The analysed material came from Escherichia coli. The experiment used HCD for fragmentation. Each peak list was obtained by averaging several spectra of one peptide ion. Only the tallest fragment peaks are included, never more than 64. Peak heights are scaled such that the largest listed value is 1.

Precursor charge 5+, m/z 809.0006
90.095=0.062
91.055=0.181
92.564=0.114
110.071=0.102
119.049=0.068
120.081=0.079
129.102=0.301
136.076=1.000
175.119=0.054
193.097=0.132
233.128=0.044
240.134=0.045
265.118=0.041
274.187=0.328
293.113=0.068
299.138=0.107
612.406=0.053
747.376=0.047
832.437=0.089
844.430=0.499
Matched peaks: 110.071 imm. H | 120.081 imm. F | 136.076 imm. Y | 175.119 y1 | 265.118 int. TY | 274.187 y2 | 293.113 int. YE | 612.406 b5 | 747.376 y6 | 832.437 b14++ | 844.430 y7
Putative peptide: LKKEIPDEVHVDPYLCTYYYEINN(deam)QKPPFNDVR 30% or LKKEIPDEVHVDPYLCTYYYEIN(deam)NQKPPFNDVR 25%
The fragments leave the site open.